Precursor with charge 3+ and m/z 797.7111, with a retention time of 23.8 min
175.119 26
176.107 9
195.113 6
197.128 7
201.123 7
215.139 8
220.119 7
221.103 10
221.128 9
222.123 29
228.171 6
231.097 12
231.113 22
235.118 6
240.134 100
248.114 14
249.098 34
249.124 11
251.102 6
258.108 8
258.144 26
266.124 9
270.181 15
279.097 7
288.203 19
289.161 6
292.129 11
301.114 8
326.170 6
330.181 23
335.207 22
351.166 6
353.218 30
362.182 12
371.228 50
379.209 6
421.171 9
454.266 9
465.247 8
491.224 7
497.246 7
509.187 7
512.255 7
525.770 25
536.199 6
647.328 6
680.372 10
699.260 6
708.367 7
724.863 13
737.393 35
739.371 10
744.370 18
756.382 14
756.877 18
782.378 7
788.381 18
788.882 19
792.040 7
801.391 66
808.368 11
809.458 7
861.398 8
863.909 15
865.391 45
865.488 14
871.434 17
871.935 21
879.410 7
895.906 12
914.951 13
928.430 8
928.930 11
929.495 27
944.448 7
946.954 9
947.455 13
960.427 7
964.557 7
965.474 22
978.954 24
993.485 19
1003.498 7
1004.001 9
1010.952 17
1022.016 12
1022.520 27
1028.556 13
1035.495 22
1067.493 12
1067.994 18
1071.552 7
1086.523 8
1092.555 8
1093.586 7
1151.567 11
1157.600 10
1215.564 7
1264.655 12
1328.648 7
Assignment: EKLTEYDYQEVKGPLM(+15.99)M(+15.99)ER
Certainty: 0.99
Other candidates: none in contention
Modifications: oxidation on M16 and oxidation on M17
Molecular formula: C103H163N25O36S2
Error: -0.8 ppm
Backbone bonds with an ion: 10 of 18
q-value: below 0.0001
From protein: Threonine--tRNA ligase (thrS, B6EN34)
Position in protein: 283-301
Protein's organism: Aliivibrio salmonicida
Stretches of unproven order: E1-K2, Y6-D7, Y8-E10, P14-E18
Matched peaks:
175.119 y(1)
240.134 b(2)-H2O
258.144 b(2)
353.218 b(3)-H2O
371.228 b(3)
421.171 int(YQE)
454.266 b(4)-H2O
465.247 y(8)-CH4SO²⁺
497.246 y(8)²⁺
509.187 int(TEYD)
536.199 int(DYQE)
744.370 y(6)-CH4SO
792.040 p-NH3³⁺
801.391 y(7)-CH4SO
808.368 y(6)
861.398 b(7)-H2O
863.909 y(14)-CH4SO²⁺
865.391 y(7)
879.410 b(7)
895.906 y(14)²⁺
928.430 y(15)-CH4SO²⁺
928.930 y(15)-CH4SO²⁺ M+1
960.427 y(15)²⁺
978.954 y(16)-CH4SO²⁺
993.485 y(8)
1010.952 y(16)²⁺
1028.556 y(9)-CH4SO
1035.495 y(17)-CH4SO²⁺
1067.493 y(17)²⁺
1067.994 y(17)²⁺ M+1
1092.555 y(9)
1157.600 y(10)-CH4SO

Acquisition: This sample is of Aliivibrio salmonicida LFI1238 origin. Digestion: trypsin. How were the spectra acquired? On Q Exactive, using HCD.